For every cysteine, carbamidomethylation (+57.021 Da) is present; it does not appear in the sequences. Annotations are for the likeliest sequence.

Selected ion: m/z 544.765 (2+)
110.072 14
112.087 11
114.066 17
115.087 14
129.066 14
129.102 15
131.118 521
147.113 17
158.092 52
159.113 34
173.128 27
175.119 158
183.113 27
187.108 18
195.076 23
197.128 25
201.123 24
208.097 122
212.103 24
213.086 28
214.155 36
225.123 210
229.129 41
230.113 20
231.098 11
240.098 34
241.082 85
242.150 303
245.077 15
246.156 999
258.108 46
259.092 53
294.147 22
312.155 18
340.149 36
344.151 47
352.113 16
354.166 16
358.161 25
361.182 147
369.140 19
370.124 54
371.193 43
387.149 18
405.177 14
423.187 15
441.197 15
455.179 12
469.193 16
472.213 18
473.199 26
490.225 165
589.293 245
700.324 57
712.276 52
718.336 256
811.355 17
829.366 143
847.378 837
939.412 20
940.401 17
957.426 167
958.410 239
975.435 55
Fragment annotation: 175.119 is y1+, 246.156 is y2+, 361.182 is y3+, 490.225 is y4+, 589.293 is y5+, 718.336 is y6+, 847.378 is y7+, 975.435 is y8+, 242.150 is b2+, 371.193 is b3+, 158.092 is y1-NH3+, 229.129 is y2-NH3+, 472.213 is y4-H2O+, 473.199 is y4-NH3+, 700.324 is y6-H2O+, 829.366 is y7-H2O+, 957.426 is y8-H2O+, 958.410 is y8-NH3+, 225.123 is b2-NH3+, 354.166 is b3-NH3+, 214.155 is a2+, 230.113 is int. QE-CO, 231.098 is int. EE-CO, 240.098 is int. QE-H2O, 241.082 is int. EE-H2O, 245.077 is int. ED, 258.108 is int. QE, 259.092 is int. EE, 340.149 is int. EEV-H2O, 358.161 is int. EEV, 369.140 is int. QEE-H2O, 387.149 is int. QEE, 112.087 is imm R-NH3
Putative IDs:
1) LQEEVEDAR | 0.99
Modifications: none; Measured neutral mass: 1087.515 Da; Stretches of unproven order: none

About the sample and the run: The study's record names Spodoptera frugiperda and Trichoplusia ni. Sample details: strain: Sf21; material: cells; extract: tryptic peptides, high pH reversed-phase prefractionated; method: MaxQuant Andromeda peak list, HCD FTMS. Enzyme: trypsin. Charge deconvolution was applied to those fragments whose charge was readable.